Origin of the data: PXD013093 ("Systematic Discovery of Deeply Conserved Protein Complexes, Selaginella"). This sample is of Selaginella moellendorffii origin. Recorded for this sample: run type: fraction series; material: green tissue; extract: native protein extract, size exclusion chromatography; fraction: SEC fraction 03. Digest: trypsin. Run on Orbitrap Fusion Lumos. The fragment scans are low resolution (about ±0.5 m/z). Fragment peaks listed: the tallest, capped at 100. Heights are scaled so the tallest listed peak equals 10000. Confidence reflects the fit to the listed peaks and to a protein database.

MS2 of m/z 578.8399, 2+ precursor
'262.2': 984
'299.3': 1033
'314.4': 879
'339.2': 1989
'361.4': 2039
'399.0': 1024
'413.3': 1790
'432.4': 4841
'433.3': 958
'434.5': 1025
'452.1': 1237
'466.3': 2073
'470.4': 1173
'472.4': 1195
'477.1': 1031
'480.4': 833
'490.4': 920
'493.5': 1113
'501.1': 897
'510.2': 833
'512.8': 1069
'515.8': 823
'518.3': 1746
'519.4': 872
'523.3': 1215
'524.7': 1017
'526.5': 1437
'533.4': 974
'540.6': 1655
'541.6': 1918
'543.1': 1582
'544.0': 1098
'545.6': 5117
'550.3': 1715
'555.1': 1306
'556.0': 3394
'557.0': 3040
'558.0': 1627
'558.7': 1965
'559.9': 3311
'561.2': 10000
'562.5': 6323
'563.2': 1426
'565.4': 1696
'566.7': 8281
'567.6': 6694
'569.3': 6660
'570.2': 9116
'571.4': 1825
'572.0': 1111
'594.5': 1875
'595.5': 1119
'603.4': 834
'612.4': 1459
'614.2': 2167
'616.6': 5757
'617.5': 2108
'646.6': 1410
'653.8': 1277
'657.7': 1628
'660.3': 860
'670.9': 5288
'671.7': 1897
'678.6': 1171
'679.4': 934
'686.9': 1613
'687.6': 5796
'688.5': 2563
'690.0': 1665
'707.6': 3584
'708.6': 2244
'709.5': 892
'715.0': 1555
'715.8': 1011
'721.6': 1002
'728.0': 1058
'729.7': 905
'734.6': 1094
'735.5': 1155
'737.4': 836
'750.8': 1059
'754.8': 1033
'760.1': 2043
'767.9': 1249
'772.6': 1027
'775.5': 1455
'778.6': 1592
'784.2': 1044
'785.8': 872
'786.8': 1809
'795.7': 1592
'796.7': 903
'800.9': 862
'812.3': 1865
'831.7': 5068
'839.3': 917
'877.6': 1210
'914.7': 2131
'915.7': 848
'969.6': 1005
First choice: EINLAALAVSR 0.99
Modifications: none; Molecular formula: C50H89N15O16; Calculated monoisotopic mass: 1155.6612 Da; Error: +3.5 ppm; Explained intensity: 26%; Cleavages seen: 7 of 10; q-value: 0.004; Source protein: Protein kinase domain-containing protein (SELMODRAFT_89809, D8RAX1); Location: 221-231; Organism: Selaginella moellendorffii; Neutral mass: 1155.665 Da; Residues whose order the peaks leave open: E1-I2, N3-L4, S10-R11
Peak identities: 570.2: parent-H2O++, 687.6: y_7, 616.6: y_6, 545.6: y_5, 432.4: y_4, 707.6: b_7-H2O, 688.5: y_7 iso1, 914.7: y_9, 617.5: y_6 iso1, 361.4: y_3, 339.2: b_3-H2O, 594.5: b_6-H2O, 778.6: b_8-H2O, 877.6: b_9-H2O, 470.4: b_4, 262.2: y_2, 433.3: y_4 iso1, 915.7: y_9 iso1